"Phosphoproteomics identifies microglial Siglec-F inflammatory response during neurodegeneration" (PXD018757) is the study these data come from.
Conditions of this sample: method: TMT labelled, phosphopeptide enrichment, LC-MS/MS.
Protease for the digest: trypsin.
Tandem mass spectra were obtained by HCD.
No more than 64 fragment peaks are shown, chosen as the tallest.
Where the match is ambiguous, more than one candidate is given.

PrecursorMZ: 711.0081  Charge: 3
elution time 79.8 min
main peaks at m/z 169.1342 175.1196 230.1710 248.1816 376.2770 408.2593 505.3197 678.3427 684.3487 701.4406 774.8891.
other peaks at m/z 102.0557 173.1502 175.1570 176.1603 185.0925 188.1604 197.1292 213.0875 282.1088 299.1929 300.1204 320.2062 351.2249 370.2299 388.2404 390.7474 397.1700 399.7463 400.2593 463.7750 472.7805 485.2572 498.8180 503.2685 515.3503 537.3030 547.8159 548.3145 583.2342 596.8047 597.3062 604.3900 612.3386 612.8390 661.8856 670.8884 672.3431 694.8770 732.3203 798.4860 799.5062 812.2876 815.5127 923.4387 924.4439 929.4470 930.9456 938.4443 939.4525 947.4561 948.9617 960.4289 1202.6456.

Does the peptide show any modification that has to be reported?
Modified: yes (a TMT 6/10/11-plex tag on the N-terminus, phosphorylation on S1, carbamidomethylation on C4 and a TMT 6/10/11-plex tag on K12).

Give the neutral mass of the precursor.
Neutral mass = 3 × (m/z − 1.00728) = 2130.002 Da.

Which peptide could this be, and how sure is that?
[TMT6plex]-S[Phospho]ADC[Carbamidomethyl]SVEEEPWK[TMT6plex]R
Conf.: confident

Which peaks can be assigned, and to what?
tag ion at 230.1710, y4++ at 408.2593, precursor-H3PO4+++ at 678.3427, y1 at 175.1196, y10++ at 774.8891, imm E at 102.0557, y5++ at 472.7805, y4 at 815.5127, y6++ at 537.3030, y4-NH3 at 798.4860, b3-H3PO4 at 485.2572, b5-H3PO4 at 732.3203, b2-H3PO4 at 370.2299, y9++ at 694.8770, y5-H2O++ at 463.7750, y4-NH3++ at 399.7463, y7 at 1202.6456, b3 at 583.2342, b5-H2O at 812.2876, b7-H3PO4 at 960.4289, b1 at 397.1700, y2-NH3 at 515.3503

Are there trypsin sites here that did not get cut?
1, C-terminal to K12.

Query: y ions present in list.
y1, y4, y5, y6, y7, y9 and y10.

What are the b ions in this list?
b1 and b3.